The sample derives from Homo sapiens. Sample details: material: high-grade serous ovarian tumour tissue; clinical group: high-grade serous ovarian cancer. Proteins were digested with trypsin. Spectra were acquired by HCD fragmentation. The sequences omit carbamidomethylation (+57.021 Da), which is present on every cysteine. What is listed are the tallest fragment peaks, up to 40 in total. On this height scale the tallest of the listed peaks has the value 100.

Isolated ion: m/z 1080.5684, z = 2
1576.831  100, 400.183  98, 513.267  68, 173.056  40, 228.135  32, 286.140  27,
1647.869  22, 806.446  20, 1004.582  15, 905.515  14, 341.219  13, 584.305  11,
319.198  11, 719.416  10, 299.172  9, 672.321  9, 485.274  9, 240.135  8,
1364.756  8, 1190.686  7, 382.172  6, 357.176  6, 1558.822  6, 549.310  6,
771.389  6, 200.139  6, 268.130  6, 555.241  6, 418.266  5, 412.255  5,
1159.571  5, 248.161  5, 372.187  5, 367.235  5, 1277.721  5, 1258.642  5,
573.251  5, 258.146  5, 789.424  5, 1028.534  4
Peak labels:
| m/z | ion |
|---|---|
| 173.056 | b1 |
| 200.139 | internal IN-CO |
| 228.135 | internal IN |
| 248.161 | y2 |
| 258.146 | a2 |
| 268.130 | b2-H2O |
| 286.140 | b2 |
| 299.172 | internal NLA |
| 319.198 | y3 |
| 341.219 | internal INL |
| 372.187 | a3 |
| 382.172 | b3-H2O |
| 400.183 | b3 |
| 412.255 | internal INLA |
| 418.266 | y4 |
| 485.274 | a4 |
| 513.267 | b4 |
| 549.310 | y5 |
| 573.251 | internal PDSSSV |
| 584.305 | b5 |
| 719.416 | y7 |
| 789.424 | y8-NH3 |
| 806.446 | y8 |
| 905.515 | y9 |
| 1004.582 | y10 |
| 1190.686 | y12 |
| 1277.721 | y13 |
| 1364.756 | y14 |
| 1558.822 | y16-H2O |
| 1576.831 | y16 |
| 1647.869 | y17 |
Shortlist:
#1 [Carbamyl]-EINLAPDSSSVVVSGLMVATK, 0.99
Formula: C92H158N24O33S
Monoisotopic mass: 2159.1144 Da
Precursor error: +3.6 ppm
Share of listed intensity explained: 91%
Protein match: Fibronectin (FN1, P02751)
Protein's organism: Homo sapiens
Order not shown by the fragments: P6-D7, S10-V11, G15-L16, T20-K21